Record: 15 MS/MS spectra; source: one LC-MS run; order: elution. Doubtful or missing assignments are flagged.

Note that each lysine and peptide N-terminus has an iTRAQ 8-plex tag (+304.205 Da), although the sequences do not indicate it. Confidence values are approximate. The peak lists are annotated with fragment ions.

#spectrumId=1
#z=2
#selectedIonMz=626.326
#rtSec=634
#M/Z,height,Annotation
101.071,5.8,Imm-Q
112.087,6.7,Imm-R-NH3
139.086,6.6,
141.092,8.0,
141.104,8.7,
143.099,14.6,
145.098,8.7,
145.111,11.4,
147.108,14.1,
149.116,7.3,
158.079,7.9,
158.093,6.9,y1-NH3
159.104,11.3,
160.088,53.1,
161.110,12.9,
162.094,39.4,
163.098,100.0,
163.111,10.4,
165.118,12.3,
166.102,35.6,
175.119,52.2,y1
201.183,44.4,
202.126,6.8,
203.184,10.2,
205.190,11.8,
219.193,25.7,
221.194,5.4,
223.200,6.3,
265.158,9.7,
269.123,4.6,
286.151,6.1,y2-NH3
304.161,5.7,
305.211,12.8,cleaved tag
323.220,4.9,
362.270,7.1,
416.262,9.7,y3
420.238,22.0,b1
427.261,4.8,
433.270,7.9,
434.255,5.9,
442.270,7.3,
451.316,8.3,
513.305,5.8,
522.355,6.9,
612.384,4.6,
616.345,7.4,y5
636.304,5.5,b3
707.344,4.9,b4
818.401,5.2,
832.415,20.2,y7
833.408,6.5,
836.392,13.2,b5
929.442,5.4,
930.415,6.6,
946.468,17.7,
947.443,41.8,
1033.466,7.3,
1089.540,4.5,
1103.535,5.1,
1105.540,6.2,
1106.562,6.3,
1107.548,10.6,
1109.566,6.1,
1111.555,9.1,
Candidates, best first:
1. DSEAELQR | near certain
Cleavages seen: 5 of 7

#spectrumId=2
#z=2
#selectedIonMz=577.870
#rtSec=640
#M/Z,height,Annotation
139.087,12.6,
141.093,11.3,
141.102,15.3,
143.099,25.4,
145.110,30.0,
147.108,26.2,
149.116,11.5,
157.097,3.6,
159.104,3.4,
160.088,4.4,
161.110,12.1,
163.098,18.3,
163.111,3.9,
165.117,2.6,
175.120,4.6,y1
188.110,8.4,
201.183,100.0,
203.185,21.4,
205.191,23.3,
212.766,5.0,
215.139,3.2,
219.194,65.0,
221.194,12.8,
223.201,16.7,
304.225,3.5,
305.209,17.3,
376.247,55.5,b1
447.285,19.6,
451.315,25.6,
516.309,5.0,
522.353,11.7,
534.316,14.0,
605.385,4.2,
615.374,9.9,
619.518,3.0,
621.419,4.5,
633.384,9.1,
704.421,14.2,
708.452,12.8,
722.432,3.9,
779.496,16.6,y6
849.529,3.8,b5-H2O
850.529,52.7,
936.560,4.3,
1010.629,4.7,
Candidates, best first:
1. ALQIHLR | likely

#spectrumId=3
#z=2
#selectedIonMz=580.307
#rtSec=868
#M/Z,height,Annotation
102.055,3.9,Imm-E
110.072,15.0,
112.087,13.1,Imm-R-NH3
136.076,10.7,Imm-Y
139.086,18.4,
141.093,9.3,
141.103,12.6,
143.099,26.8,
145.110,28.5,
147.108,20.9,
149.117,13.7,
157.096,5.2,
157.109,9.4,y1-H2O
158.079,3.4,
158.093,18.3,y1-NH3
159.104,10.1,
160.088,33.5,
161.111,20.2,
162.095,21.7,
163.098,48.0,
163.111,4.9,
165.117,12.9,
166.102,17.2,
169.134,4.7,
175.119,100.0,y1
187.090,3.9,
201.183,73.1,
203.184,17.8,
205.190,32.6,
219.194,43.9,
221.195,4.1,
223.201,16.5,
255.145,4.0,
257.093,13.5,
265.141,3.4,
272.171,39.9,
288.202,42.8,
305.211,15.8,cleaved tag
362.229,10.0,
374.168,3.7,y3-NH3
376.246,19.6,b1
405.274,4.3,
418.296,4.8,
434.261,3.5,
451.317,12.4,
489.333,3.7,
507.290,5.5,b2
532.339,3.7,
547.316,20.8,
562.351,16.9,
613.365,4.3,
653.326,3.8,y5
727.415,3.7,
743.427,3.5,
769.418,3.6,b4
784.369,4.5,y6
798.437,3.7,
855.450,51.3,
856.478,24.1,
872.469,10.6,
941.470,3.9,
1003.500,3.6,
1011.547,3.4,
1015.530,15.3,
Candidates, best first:
1. AMYVSER | very likely
Cleavages seen: 4 of 6

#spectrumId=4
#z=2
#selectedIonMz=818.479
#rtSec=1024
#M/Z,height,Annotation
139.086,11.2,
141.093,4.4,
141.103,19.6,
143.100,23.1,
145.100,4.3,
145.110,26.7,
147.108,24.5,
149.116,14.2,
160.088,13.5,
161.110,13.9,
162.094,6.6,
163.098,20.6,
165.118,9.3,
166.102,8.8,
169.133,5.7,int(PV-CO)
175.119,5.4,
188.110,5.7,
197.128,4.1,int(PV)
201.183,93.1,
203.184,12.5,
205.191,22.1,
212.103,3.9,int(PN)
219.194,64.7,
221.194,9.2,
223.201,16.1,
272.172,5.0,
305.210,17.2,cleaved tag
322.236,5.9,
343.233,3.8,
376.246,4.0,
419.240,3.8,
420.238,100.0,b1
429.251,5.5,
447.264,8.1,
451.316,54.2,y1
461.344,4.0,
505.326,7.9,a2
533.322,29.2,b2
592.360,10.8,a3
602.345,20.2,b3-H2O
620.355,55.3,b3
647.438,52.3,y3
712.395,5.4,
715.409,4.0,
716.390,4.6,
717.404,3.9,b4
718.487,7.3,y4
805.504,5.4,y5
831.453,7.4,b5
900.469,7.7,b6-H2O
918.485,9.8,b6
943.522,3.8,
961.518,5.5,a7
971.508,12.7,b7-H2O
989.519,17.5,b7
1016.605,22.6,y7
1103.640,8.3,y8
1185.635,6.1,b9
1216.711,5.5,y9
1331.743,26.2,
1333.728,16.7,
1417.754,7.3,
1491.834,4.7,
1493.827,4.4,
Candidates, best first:
1. DLSPNSAPVK | near certain
Cleavages seen: 8 of 9

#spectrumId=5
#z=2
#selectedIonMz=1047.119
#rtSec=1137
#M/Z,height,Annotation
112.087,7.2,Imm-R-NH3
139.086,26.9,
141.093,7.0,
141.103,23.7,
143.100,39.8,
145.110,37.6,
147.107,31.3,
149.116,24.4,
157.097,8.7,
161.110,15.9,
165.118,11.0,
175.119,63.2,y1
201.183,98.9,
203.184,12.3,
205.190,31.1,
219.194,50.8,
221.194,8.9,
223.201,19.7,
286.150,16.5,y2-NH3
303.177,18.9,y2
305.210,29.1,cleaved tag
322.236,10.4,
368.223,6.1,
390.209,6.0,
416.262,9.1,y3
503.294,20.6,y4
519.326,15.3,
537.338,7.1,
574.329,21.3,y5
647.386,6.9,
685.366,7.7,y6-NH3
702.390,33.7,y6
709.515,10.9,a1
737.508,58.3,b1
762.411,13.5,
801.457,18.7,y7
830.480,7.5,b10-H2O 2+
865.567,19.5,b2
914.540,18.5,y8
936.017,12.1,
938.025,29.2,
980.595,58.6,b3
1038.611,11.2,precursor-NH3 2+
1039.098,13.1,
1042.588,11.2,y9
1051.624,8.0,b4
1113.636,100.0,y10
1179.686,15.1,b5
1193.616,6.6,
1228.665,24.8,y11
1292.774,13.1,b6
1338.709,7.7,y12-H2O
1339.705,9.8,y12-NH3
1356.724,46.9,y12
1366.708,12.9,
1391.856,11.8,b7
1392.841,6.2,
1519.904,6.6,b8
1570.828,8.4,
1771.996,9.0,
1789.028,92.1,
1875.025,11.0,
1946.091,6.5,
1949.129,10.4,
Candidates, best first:
1. KQDAQLVQASIQR | near certain
Cleavages seen: 12 of 12

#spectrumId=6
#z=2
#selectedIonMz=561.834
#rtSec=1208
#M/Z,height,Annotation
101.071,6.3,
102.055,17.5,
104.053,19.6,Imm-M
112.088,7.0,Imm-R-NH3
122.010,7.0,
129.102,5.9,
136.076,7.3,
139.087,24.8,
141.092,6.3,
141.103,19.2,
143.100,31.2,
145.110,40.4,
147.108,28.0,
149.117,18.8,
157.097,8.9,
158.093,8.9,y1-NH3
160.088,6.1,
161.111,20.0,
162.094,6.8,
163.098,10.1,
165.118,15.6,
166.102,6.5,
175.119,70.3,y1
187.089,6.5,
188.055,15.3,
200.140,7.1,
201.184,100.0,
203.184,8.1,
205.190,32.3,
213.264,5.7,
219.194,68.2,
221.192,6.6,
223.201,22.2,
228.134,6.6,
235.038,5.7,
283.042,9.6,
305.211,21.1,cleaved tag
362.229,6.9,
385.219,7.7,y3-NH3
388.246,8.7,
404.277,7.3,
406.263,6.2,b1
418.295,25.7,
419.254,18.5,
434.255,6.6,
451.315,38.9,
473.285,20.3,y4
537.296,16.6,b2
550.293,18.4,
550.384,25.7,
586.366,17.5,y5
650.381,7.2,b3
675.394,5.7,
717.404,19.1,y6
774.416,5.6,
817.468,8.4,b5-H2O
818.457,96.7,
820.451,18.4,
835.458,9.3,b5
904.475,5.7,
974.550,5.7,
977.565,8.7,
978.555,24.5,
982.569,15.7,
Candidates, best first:
1. TMLANIR | near certain
Cleavages seen: 5 of 6

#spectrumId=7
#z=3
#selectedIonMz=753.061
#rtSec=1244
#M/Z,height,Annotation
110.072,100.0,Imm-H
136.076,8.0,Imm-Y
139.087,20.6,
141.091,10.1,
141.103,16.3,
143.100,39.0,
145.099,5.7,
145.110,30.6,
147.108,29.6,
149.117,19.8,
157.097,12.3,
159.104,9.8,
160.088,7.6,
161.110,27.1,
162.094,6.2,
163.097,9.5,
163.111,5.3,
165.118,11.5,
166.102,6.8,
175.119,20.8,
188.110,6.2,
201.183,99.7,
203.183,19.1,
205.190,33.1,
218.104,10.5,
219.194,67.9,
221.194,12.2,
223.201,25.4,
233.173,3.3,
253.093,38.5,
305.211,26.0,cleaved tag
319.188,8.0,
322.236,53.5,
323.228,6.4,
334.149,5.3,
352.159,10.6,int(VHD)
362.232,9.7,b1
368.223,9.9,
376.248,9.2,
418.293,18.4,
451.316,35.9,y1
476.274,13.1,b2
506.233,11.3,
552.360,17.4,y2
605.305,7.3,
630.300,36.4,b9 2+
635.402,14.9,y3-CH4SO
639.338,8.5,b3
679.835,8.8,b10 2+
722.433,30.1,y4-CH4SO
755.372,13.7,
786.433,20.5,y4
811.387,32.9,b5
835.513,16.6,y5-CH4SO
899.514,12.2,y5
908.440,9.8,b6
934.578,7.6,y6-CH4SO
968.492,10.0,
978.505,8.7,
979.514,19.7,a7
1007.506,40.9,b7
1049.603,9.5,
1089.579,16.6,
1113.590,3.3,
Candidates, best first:
1. GNYDGPVHDVISM(ox)TK | near certain
Cleavages seen: 11 of 14

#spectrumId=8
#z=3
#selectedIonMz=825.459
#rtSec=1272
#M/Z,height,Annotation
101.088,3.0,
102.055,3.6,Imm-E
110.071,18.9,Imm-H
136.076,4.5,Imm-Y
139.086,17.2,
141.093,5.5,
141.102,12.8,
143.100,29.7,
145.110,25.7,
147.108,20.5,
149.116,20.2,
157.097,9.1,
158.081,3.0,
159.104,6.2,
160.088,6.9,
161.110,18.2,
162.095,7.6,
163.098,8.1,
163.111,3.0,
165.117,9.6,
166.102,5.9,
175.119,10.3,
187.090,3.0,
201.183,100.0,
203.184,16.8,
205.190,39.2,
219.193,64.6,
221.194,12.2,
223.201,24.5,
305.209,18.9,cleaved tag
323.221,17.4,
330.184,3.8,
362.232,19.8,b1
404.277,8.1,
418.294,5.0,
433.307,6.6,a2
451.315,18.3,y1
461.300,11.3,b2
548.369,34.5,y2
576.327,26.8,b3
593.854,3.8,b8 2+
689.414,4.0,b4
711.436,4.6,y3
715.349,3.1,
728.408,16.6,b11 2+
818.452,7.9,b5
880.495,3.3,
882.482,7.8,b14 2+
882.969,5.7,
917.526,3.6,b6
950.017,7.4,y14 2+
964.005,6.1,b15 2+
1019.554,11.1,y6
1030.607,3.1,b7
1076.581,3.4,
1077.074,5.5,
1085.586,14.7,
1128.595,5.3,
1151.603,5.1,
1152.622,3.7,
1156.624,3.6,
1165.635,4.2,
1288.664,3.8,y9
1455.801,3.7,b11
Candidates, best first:
1. GVDIEVLRPGDGHNYPK | near certain
Cleavages seen: 12 of 16

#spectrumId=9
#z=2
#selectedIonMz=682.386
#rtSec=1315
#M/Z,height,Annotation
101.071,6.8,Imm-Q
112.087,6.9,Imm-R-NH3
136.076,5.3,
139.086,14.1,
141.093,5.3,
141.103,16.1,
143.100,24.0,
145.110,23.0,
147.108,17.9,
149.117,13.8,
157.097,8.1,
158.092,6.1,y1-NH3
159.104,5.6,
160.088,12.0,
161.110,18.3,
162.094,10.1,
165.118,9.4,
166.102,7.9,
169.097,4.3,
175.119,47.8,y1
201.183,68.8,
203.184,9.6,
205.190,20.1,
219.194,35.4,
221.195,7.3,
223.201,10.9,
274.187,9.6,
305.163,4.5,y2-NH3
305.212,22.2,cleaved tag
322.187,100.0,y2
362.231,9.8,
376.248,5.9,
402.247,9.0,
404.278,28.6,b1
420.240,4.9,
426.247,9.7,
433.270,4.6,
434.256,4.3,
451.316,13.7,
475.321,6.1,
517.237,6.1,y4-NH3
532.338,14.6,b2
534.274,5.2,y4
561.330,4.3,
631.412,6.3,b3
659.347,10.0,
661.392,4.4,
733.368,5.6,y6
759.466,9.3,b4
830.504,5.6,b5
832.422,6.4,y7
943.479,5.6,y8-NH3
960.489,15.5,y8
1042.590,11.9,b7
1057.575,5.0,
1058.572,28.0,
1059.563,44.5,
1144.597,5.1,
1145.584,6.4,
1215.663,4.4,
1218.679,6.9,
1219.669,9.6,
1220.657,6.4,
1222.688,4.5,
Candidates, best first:
1. VQVQAPDFR | near certain
Cleavages seen: 7 of 8

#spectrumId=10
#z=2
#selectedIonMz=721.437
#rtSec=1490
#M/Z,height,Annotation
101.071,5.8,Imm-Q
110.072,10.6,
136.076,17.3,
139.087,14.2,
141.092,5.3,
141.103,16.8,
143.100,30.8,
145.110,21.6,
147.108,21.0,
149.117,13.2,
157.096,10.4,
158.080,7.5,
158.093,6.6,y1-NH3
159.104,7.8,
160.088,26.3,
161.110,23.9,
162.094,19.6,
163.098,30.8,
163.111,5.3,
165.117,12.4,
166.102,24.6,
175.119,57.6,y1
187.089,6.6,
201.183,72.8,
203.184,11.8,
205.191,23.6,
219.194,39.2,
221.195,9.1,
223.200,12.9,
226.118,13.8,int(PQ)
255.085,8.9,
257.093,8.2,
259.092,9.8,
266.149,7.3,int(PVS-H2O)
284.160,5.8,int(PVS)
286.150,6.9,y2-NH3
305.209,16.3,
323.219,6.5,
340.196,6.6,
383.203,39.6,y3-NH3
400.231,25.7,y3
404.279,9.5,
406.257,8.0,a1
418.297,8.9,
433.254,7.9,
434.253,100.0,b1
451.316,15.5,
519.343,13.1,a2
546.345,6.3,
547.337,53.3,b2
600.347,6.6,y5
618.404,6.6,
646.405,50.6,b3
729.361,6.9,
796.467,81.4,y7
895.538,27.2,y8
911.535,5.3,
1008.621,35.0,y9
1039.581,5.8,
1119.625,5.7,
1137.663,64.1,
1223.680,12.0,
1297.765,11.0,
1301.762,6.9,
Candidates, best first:
1. EIVPVSIPQR | near certain
Cleavages seen: 6 of 9

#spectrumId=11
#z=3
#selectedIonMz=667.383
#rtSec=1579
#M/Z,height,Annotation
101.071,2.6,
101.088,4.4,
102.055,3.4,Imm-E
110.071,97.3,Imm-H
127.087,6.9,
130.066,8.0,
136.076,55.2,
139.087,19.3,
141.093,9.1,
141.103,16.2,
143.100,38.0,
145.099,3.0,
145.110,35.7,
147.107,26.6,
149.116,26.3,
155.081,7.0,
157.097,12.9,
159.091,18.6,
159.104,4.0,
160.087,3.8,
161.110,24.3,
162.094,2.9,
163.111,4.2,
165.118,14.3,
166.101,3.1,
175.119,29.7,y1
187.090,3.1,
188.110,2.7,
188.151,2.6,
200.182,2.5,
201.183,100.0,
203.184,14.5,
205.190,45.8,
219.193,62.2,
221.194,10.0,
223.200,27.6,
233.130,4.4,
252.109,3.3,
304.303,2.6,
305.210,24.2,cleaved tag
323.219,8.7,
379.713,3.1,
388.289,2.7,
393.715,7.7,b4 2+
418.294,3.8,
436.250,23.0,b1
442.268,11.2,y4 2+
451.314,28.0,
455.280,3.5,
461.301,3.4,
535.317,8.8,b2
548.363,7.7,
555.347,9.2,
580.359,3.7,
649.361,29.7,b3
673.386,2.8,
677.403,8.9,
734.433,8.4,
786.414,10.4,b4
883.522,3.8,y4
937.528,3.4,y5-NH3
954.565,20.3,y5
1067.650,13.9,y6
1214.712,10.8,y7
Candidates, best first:
1. MVNHFIAEFKR | near certain
Cleavages seen: 8 of 10

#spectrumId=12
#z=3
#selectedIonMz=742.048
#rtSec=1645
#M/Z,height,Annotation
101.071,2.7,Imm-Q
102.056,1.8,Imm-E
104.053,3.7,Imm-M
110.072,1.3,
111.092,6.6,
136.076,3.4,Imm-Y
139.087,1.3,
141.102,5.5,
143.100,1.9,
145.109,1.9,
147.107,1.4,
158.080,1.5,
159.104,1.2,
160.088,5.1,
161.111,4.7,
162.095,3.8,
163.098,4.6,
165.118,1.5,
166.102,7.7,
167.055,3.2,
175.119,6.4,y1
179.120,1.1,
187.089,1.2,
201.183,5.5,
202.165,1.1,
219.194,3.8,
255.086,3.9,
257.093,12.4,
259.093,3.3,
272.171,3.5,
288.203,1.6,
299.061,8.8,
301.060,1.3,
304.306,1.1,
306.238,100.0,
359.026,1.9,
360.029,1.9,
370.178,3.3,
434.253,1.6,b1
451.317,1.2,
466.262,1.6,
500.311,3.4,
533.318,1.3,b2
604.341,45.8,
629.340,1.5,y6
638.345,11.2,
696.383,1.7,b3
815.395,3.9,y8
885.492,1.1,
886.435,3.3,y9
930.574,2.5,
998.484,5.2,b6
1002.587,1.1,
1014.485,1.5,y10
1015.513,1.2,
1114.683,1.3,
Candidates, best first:
1. EVYMGNVLQAGEGQAPTR | very likely
Cleavages seen: 9 of 17

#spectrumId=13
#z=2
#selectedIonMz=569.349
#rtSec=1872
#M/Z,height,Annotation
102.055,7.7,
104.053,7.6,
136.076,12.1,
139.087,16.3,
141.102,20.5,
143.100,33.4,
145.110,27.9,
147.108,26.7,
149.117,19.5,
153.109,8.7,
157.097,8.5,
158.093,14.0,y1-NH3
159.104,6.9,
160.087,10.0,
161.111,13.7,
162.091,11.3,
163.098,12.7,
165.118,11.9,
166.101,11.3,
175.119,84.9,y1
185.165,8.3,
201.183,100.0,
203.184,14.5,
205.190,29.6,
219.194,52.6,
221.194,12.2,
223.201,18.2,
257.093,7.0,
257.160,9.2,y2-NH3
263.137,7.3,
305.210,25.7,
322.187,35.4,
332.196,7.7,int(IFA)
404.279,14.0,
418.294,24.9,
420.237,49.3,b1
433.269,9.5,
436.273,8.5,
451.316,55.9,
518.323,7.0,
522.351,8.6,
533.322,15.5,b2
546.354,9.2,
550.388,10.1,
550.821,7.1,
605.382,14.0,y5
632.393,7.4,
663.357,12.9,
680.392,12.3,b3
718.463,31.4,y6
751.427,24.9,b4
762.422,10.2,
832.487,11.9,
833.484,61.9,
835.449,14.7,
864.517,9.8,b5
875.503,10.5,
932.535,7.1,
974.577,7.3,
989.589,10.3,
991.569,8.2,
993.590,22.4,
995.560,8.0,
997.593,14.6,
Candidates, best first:
1. DIFALVR | near certain
Cleavages seen: 6 of 6

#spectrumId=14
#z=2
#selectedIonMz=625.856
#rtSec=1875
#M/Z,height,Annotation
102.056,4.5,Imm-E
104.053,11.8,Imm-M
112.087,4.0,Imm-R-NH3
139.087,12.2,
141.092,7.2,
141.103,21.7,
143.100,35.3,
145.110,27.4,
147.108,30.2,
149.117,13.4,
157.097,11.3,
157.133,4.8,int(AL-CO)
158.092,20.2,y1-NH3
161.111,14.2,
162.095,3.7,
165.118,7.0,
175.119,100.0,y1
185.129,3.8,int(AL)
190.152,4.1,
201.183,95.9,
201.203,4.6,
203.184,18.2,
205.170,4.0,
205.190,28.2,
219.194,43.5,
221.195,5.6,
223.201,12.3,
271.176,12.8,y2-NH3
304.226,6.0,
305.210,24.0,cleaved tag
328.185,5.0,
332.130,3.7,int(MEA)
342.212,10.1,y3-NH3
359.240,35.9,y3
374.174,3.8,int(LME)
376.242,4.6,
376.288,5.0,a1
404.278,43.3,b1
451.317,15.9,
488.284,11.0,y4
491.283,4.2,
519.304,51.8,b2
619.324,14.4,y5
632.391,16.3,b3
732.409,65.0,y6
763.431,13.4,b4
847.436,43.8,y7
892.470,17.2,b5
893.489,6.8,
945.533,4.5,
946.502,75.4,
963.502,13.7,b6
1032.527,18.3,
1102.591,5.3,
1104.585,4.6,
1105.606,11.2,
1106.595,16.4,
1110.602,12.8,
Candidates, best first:
1. VDLMEALR | near certain
Cleavages seen: 7 of 7

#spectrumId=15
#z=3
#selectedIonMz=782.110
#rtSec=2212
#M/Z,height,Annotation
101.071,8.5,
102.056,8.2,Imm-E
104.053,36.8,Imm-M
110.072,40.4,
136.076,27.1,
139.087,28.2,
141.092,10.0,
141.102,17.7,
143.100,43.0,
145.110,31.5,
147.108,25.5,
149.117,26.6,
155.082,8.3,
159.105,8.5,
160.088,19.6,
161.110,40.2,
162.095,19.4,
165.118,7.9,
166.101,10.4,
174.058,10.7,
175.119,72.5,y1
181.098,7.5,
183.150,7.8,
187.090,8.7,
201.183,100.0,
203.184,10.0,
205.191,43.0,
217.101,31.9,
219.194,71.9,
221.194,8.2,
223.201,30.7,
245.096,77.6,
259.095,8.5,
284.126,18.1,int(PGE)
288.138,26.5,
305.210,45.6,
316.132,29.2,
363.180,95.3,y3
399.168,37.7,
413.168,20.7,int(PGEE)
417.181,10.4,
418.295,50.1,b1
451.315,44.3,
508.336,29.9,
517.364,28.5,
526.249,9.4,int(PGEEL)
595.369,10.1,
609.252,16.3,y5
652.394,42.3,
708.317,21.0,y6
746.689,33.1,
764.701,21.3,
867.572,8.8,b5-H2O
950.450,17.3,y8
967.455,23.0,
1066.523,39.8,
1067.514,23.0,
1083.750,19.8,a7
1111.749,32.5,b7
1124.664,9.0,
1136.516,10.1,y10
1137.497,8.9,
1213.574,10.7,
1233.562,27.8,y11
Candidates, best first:
1. LLRPTLLPGEELVMDGMR | very likely
Cleavages seen: 8 of 17

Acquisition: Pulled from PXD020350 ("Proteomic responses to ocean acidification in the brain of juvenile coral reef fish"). The sample was sourced from Acanthochromis polyacanthus. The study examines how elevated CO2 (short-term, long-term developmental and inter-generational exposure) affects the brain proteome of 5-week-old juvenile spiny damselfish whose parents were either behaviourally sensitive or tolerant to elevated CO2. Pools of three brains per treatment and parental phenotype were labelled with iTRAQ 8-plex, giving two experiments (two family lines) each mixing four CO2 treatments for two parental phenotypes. Sample conditions: material: whole brain; time: juvenile, 5 weeks old; extract: protein, tryptic peptides, SCX fractionated; mixed channels: control and elevated CO2 (short-term, long-term, inter-generational) for sensitive and tolerant parental phenotypes. Digestion: trypsin. The mass spectrometer used for acquisition was Q Exactive HF.